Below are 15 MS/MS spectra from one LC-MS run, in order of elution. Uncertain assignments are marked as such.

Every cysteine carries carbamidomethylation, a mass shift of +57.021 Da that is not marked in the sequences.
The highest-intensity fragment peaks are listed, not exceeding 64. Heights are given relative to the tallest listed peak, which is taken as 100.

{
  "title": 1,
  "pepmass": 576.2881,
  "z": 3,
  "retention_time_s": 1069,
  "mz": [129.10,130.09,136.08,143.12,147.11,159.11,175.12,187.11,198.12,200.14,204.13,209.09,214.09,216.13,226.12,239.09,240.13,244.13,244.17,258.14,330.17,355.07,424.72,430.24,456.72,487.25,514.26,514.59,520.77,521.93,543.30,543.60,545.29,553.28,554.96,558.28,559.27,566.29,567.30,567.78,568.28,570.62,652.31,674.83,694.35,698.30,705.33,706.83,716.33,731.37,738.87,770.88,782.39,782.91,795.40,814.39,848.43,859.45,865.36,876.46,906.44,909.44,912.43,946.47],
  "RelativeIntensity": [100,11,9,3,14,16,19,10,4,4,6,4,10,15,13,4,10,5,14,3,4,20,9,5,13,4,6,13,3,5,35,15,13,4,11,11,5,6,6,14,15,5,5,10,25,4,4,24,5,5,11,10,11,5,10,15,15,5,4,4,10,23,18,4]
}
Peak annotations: y1 +K = 147.11, y7 = 912.43, y7++ = 456.72, y8++ +K = 520.77, y11++ +NEE = 706.83, y12++ +K = 770.88, y12+++ = 514.26, y13++ +S = 814.39, b2 +VS = 187.11, b5 +KNE = 558.28, y1-H2O = 129.10, y1-NH3 = 130.09, a2 = 159.11, prec-NH3+++ = 570.62
Possible sequences: {"VSKNEEKPVQM(diox)MFK": 0.60, "VSKNEEKPVQMM(diox)FK": 0.30}

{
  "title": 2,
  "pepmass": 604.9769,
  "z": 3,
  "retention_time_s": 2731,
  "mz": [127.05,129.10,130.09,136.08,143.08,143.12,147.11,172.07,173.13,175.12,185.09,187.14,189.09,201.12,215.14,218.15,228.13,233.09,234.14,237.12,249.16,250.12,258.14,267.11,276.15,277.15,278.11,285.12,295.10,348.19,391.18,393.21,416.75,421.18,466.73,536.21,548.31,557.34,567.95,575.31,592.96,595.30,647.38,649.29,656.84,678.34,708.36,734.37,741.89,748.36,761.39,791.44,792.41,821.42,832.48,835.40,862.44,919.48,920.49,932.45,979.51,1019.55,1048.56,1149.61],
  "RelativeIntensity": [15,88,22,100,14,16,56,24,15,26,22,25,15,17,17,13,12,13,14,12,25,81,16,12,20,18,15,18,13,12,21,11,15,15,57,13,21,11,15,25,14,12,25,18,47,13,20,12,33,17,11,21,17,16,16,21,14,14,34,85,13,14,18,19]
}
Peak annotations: y1 +K = 147.11, y2 +S = 234.14, y3 +N = 348.19, y5 +SI = 548.31, y6 +V = 647.38, y8 +GK = 832.48, y8++ = 416.75, y10 +TD = 1048.56, y11 +T = 1149.61, y11++ = 575.31, y12++ +Y = 656.84, y14++ +GL = 741.89, y15++ +T = 792.41, b2 +GN = 172.07, y1-H2O = 129.10, y1-NH3 = 130.09, imm Y = 136.08
Possible sequences: {"GNGTGLYTTDGKVSINSK picked at isotope +1": 0.98}

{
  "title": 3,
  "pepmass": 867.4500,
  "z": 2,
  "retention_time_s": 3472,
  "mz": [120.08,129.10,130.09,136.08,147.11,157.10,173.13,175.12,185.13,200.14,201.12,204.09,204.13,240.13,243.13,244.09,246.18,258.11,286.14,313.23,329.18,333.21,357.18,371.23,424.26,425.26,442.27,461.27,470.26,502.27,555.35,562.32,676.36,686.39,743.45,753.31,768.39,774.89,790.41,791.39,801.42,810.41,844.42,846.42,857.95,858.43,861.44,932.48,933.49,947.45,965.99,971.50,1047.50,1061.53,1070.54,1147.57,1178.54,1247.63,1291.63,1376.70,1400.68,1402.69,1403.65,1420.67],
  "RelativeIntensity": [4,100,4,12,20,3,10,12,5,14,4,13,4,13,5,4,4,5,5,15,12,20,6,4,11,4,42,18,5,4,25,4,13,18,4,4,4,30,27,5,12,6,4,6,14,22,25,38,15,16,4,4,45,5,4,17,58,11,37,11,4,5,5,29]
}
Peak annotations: y1 +K = 147.11, y2 +V = 246.18, y3 +S = 333.21, y5 +GA = 461.27, y6 +T = 562.32, y7 +N = 676.36, y8 +N = 790.41, y9 +A = 861.44, y10 +A = 932.48, y11 +D = 1047.50, y12 +M = 1178.54, y13 +I = 1291.63, y14 +E = 1420.67, y15++ +K = 774.89, y16++ +A = 810.41, b2 +LA = 185.13, b3 +K = 313.23, b4 +E = 442.27, b5 +I = 555.35, b6 +M = 686.39, b7 +D = 801.42, b14 = 1400.68, y1-H2O = 129.10, y1-NH3 = 130.09, y9-NH3 = 844.42, y14-NH3 = 1403.65, b4-H2O = 424.26, prec-H2O++ = 857.95, prec-NH3++ = 858.43, int(AK) = 200.14, int(EI) = 243.13, int(DAA) = 258.11, int(AKE) = 329.18, int(KEI) = 371.23, int(KEIM) = 502.27
Possible sequences: {"LAKEIMDAANNTGASVK picked at isotope +1": 0.99}

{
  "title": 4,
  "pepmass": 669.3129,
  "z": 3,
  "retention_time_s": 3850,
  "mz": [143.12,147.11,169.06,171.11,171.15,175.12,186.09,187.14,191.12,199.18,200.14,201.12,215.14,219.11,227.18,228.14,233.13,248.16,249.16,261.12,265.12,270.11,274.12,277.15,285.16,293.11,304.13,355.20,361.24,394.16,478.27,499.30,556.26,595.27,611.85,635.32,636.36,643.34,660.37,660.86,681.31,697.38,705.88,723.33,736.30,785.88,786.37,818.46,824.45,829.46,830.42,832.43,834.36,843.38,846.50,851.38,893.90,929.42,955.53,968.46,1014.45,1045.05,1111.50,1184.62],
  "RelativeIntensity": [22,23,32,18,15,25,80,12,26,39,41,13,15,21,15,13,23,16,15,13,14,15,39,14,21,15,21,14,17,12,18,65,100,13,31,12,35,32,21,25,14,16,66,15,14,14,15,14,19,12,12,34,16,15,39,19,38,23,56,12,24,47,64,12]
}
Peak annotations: y1 +R = 175.12, y6 = 736.30, y13++ = 785.88, y14++ +D = 843.38, y15++ +T = 893.90, y16++ +A = 929.42, b2 +FA = 219.11, b11++ = 635.32, a2 = 191.12
Possible sequences: {"FATDIDRAHEIMDEEGR picked at isotope +1": 0.65, "something unlisted": 0.35}

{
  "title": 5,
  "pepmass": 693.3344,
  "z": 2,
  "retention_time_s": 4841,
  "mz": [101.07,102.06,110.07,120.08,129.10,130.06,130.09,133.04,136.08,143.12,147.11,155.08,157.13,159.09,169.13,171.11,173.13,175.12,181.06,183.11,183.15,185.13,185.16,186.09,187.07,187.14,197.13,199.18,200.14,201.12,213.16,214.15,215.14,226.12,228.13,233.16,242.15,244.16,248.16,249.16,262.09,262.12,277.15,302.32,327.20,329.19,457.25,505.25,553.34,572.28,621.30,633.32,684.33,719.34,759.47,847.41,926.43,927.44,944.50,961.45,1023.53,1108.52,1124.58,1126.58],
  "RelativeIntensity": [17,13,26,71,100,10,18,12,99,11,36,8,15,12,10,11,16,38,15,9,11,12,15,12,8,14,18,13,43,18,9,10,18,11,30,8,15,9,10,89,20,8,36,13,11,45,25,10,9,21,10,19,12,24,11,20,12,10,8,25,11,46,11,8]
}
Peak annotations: y1 +R = 175.12, y3 +PG = 329.19, y4 +Q = 457.25, y5 +D = 572.28, y6 +F = 719.34, y7 +Q = 847.41, y8 +N = 961.45, y9 +F = 1108.52, b2 +YI = 277.15, a2 = 249.16, prec-NH3++ = 684.33, int(PG) = 155.08, int(QP) = 226.12, int(FN) = 262.12, imm Q = 101.07, imm F = 120.08, imm Y = 136.08
Possible sequences: {"YIFNQFDQPGR picked at isotope +1": 0.99}

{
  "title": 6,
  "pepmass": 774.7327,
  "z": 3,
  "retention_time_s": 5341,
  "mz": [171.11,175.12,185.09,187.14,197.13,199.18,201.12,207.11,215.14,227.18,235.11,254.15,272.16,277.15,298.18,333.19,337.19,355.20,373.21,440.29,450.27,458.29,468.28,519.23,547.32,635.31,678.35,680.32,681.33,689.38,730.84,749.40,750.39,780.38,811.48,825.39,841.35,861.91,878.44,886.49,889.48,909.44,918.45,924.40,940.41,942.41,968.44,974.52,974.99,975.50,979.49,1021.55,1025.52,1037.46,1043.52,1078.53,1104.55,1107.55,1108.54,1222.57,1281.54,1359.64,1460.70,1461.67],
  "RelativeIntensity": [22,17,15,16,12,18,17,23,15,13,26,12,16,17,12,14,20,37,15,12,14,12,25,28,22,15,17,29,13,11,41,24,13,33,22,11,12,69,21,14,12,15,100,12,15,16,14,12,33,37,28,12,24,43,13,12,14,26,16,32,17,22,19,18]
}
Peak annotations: none made
Possible sequences: unknown

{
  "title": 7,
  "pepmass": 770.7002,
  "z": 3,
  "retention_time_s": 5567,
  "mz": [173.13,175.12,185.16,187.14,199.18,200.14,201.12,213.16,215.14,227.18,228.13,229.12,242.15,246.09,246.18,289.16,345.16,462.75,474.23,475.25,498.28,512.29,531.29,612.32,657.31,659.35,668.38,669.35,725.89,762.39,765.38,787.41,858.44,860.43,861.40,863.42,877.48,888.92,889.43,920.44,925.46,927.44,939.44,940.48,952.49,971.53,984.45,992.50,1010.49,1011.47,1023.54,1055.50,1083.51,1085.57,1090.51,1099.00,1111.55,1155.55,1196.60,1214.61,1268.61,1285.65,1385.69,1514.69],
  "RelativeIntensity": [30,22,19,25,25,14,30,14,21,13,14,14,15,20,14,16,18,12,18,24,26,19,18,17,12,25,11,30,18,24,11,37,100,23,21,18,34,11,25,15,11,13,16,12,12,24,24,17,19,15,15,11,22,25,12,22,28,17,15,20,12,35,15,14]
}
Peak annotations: y2 +VK = 246.18, y7 = 877.48, y8 +D = 992.50, y9 +Y = 1155.55, y11 +TE = 1385.69, y12 +E = 1514.69, y14++ +YV = 888.92, y15++ +T = 939.44, y18++ +N(deam)GF = 1099.00, b2 +IN(deam) = 229.12, y18-NH3++ = 1090.51, a2 = 201.12
Possible sequences: {"IN(deam)GFTYVETEYDPYKNEVK": 0.95}

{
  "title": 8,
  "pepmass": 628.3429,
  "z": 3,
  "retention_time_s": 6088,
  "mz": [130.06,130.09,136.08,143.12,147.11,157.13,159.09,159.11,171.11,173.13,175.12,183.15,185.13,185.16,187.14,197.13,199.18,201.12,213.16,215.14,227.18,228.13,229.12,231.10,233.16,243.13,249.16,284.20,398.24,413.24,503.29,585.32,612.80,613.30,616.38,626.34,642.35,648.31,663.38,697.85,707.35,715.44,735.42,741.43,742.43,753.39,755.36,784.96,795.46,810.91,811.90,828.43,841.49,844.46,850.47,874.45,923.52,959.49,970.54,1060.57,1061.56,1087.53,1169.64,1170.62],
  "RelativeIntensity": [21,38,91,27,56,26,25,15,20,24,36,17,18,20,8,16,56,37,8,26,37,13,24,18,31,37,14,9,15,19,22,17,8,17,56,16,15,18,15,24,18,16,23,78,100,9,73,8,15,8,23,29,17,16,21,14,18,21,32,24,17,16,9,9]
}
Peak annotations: y1 +K = 147.11, y3++ +LL = 187.14, y7 = 795.46, y7++ = 398.24, y9 +GA = 923.52, b6 = 642.35, b7 +W = 828.43, b10 +MGA = 1087.53, b11++ +H = 612.80, b12++ +A = 648.31, b13++ +V = 697.85, b14++ +D = 755.36, b15++ +L = 811.90, y1-NH3 = 130.09, int(VLA) = 284.20, imm W = 159.09, b11++ isotope = 613.30
Possible sequences: {"DRVLASWMGAHAVDLLK picked at isotope +1": 0.99}

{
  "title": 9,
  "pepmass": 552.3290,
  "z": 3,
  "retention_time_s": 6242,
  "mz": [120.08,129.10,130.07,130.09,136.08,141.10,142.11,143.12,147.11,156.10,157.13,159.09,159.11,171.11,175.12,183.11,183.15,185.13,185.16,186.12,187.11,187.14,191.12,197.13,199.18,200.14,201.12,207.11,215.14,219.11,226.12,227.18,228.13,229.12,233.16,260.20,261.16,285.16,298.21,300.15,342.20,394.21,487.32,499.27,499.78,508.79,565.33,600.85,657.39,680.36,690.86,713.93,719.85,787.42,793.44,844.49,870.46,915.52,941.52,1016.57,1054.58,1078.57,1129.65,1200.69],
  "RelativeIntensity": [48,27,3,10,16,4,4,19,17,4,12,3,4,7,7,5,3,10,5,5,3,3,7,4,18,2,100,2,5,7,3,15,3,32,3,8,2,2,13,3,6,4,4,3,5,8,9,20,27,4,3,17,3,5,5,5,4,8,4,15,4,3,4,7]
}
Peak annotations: y1 +K = 147.11, y2 +L = 260.20, y3++ +L = 187.14, y4 +N = 487.32, y8 = 915.52, y9 +T = 1016.57, y9++ = 508.79, y10 +L = 1129.65, y10++ = 565.33, y11 +A = 1200.69, y11++ = 600.85, y12++ +L = 657.39, y13++ +I = 713.93, b2 +DI = 229.12, b3 +I = 342.20, y1-H2O = 129.10, y1-NH3 = 130.09, y9-H2O++ = 499.78, a2 = 201.12, int(LA-CO) = 157.13, int(LA) = 185.13, int(LT-H2O) = 197.13, int(II-CO) = 199.18, int(NL-CO) = 200.14, int(LT) = 215.14, int(II) = 227.18, int(NL) = 228.13, int(ILA) = 298.21
Possible sequences: {"DIILALTGNKD(me)NLLK": 0.70, "DIILALTGNK(me)DNLLK": 0.15, "something unlisted": 0.15}

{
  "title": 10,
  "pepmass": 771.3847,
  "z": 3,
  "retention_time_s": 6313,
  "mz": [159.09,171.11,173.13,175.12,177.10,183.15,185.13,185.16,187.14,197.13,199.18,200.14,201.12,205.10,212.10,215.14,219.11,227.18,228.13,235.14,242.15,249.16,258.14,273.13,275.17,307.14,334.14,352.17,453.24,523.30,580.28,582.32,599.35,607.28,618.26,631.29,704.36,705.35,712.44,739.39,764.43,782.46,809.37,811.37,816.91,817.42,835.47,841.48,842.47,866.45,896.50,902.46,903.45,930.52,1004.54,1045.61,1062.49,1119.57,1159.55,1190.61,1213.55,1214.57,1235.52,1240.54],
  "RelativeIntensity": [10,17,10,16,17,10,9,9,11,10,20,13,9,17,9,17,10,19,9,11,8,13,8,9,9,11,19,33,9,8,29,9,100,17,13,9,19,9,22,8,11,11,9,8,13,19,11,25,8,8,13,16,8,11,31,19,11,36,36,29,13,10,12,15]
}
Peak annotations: y8 = 902.46, y9 +C = 1062.49, y10 +P = 1159.55, y10++ = 580.28, b2 +AV = 171.11, b3 +S = 258.14
Possible sequences: {"AVSFPNTAYSLPCYYAVTGTK picked at isotope +2": 0.80, "something unlisted": 0.20}

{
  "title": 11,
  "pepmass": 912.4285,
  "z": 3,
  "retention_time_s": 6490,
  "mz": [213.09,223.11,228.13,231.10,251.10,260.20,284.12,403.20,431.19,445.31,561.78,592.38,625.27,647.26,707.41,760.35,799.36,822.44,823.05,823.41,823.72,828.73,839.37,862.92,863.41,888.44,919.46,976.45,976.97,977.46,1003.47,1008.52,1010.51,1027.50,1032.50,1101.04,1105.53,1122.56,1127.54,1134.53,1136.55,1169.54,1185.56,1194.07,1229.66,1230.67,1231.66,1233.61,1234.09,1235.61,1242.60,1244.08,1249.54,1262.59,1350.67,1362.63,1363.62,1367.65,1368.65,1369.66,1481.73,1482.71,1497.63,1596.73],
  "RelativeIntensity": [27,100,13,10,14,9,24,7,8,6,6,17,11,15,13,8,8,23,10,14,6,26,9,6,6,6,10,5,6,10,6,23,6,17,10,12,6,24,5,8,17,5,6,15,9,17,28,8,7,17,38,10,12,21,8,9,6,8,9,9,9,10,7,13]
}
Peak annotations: y2 +LK = 260.20, y4 +GK = 445.31, y5 +F = 592.38, y6 +D = 707.41, y7 +D = 822.44, y8 +W = 1008.52, y9 +N = 1122.56, y9++ = 561.78, y11 +DI = 1350.67, y12 +M = 1481.73, y13 +D = 1596.73, y14++ +K = 862.92, y15++ +L = 919.46, y16++ +D = 976.97, y17++ +T = 1027.50, y18++ +F = 1101.04, y19++ +A = 1136.55, y20++ +D = 1194.07, y21++ +P = 1242.60, y21+++ = 828.73, b2 +SY = 251.10, y9-NH3 = 1105.53, y19-H2O++ = 1127.54, y20-NH3++ = 1185.56, y21-H2O++ = 1233.61, y21-NH3++ = 1234.09, a2 = 223.11, int(PD) = 213.09, int(IN) = 228.13, int(PDA) = 284.12, int(PDAF) = 431.19, int(PDAFTD) = 647.26, y16++ isotope = 977.46
Possible sequences: {"SYPDAFTDLKDMDINWDDFGKLK picked at isotope +1": 0.99}

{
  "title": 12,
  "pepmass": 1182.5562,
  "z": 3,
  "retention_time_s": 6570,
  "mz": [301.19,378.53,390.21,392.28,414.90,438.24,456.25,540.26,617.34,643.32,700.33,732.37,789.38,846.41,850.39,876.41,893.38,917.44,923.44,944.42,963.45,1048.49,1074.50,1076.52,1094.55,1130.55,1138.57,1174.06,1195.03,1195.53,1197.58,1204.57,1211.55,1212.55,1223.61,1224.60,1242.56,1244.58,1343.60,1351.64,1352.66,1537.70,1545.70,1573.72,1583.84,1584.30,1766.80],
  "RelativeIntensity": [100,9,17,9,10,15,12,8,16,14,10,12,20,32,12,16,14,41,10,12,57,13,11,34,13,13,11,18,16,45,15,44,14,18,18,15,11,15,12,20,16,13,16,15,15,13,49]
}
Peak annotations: y3 +PGK = 301.19, y7 = 732.37, y8 +G = 789.38, y9 +G = 846.41, y10 +A = 917.44, y11 +M = 1048.49, y12 +Y = 1211.55, y22++ = 1195.03, y23++ +V = 1244.58, b5 = 456.25, b5-H2O = 438.24, y22++ isotope = 1195.53, y12 isotope = 1212.55
Possible sequences: {"GTPTVWWDIVPNSDKCEIYAYMAGGGCTLPGK picked at isotope +2": 0.90}

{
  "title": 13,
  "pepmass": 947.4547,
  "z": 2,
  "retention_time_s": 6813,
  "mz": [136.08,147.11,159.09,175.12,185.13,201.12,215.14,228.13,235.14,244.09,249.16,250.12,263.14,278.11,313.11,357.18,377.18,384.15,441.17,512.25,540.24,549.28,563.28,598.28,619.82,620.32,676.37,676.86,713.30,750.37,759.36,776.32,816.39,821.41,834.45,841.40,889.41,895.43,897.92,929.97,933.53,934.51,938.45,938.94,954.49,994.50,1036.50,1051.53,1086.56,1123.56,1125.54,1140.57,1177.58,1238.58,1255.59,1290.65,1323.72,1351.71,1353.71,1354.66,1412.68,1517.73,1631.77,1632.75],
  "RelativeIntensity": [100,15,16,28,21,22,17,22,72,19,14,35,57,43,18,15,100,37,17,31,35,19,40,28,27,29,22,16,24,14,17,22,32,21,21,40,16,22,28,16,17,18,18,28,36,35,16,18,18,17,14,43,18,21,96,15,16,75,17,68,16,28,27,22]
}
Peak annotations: none made
Possible sequences: not identified

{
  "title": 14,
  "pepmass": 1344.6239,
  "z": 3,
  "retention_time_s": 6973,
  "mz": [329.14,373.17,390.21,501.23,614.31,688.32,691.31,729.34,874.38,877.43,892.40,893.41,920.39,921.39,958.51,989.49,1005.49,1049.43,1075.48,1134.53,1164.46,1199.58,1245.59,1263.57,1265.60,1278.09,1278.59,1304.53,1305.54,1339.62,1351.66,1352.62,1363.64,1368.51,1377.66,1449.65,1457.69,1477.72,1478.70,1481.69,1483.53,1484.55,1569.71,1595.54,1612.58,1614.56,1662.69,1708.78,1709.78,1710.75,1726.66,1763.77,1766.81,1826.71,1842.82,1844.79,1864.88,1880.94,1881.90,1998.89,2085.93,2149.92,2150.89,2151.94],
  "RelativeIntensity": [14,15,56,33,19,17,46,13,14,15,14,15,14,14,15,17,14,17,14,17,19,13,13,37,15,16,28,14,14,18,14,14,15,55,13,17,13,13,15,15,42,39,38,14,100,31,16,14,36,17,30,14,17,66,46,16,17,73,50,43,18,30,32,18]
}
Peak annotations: y3 +GWK = 390.21, y5 +WD = 691.31, y7 +ND = 920.39, y8 +E = 1049.43, y9 +D = 1164.46, y11 +GM(ox) = 1368.51, y12 +D = 1483.53, y13 +E = 1612.58, y15 +TI = 1826.71, y18 +PII = 2149.92, y18++ = 1075.48, y21++ +NKY = 1278.09, y26++ = 1569.71, y28++ +DY = 1708.78, b4 = 373.17, b5 +Q = 501.23, b6 +I = 614.31, b7 +D = 729.34, b8 +Y = 892.40, b9 +L = 1005.49, b10 +E = 1134.53, b11 +E = 1263.57, b16 = 1880.94, b17++ +P = 989.49, y13-NH3 = 1595.54, y18-CH4SO = 2085.93, b8-H2O = 874.38, b13-H2O = 1457.69, b24-NH3++ = 1351.66, int(AEQ) = 329.14, b8 isotope = 893.41, y7 isotope = 921.39, y21++ isotope = 1278.59
Possible sequences: {"TAAEQIDYLEELVNKYPIITIEDGM(ox)DENDWDGWK picked at isotope +2": 0.95}

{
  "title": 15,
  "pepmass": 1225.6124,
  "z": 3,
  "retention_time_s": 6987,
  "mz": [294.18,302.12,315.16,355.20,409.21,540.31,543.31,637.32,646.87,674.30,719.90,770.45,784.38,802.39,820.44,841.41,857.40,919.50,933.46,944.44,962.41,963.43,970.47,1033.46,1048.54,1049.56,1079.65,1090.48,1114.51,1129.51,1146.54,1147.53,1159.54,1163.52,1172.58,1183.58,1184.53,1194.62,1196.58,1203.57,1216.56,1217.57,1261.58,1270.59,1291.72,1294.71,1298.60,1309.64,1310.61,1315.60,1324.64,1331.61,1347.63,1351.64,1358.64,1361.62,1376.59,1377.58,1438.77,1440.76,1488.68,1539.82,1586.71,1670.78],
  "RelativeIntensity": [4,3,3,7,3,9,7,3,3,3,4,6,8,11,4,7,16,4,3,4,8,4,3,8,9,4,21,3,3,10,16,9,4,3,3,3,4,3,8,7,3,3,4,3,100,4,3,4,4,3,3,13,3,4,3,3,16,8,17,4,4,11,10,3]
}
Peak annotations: y5 = 543.31, y7 +QV = 770.45, y10 +PVI = 1079.65, y12 +PD = 1291.72, y13 +F = 1438.77, y13++ = 719.90, y14 +T = 1539.82, b3 +NVT = 315.16, b8 = 802.39, b9 +C = 962.41, b10 +A = 1033.46, b11 +I = 1146.54, b12 +D = 1261.58, b13 +D = 1376.59, b15 +PI = 1586.71, y3-H2O = 355.20, b8-H2O = 784.38, b11-NH3 = 1129.51, b16-NH3 = 1670.78, int(PDPV) = 409.21
Possible sequences: {"NVTTGDTLCAIDDPITLDSMTFPDPVIQVAVEPK picked at isotope +2": 0.90}

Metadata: Cleavage enzyme: trypsin.